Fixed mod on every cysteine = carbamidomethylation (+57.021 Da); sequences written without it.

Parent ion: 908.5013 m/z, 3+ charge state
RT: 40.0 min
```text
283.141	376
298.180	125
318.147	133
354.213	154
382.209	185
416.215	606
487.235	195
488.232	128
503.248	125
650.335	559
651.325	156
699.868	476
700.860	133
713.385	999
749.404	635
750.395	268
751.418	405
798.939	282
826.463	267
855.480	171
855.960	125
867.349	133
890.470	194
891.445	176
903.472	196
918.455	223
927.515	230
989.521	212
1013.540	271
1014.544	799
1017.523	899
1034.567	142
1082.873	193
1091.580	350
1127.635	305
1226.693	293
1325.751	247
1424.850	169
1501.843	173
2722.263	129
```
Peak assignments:
416.215,y4
503.248,y5 +S
713.385,y7 +PL
826.463,y8 +L
927.515,y9 +T
1014.544,y10 +S
1127.635,y11 +L
1226.693,y12 +V
1325.751,y13 +V
1424.850,y14 +V
918.455,b7
1017.523,b8 +V
650.335,b11^2 +PNA
699.868,b12^2 +V
749.404,b13^2 +V
798.939,b14^2 +V
855.480,b15^2 +L
890.470,b16-NH3^2
283.141,int. PNA
298.180,int. PLS
382.209,int. VPNA
First choice: QRLPEYMVPNAVVVLSTLPLSPN[+0.9840]GK
Confidence: fairly high, 95%
Chemical formula: C123H203N31O36S; Calculated mass: 2722.4728 Da; Precursor error: +3.4 ppm; Intensity explained: 69%; Bonds covered: 12 of 24; From protein: Non-ribosomal peptide synthetase/polyketide synthase (MXAN_3779, Q1D5W2); Protein's organism: Myxococcus xanthus; Residues the ladder does not order: Q1-M7, P9-A11, P19-L20, P22-K25

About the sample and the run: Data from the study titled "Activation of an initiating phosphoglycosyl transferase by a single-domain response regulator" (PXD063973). The biological source of the sample is Myxococcus xanthus DK 1622. Sample details: strain: DK1622 background; material: cells. Digestion protease: trypsin. Which instrument and fragmentation? Orbitrap Exploris 480 and HCD.